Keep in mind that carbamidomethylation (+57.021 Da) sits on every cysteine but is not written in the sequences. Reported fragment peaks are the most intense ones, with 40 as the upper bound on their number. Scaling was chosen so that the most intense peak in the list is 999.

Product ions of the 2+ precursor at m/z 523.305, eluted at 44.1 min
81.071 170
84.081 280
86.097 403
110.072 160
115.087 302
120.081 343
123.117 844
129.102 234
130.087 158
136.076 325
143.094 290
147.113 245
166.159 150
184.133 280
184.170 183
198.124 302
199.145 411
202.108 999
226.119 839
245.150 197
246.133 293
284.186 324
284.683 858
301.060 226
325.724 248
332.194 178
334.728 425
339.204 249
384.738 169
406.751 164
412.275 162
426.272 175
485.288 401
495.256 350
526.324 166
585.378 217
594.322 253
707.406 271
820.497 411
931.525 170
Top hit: PQLLVYNAK (99%)
Modifications: none; Matched intensity: 36%; Cleavages seen: 6 of 8; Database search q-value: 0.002; Measured neutral mass: 1044.595 Da; Peptide ends: one end was not made by the enzyme; Order taken from the database: P1-Q2, N7-A8
Annotated peaks: [(84.081, "imm K-NH3"), (86.097, "imm L/I"), (129.102, "y1-H2O"), (130.087, "y1-NH3"), (136.076, "imm Y"), (147.113, "y1"), (198.124, "a2"), (226.119, "b2"), (332.194, "y3"), (339.204, "b3"), (495.256, "y4"), (594.322, "y5"), (707.406, "y6"), (820.497, "y7"), (931.525, "y8-NH3")]

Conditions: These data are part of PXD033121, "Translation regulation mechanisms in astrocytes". Material from Mus musculus was analysed. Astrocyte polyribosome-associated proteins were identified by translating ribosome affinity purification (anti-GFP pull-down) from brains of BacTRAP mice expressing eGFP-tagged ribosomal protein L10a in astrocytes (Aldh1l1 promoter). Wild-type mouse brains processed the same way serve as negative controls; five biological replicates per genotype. For digestion, trypsin was used. The instrument was Q Exactive HF, and the fragmentation method was HCD.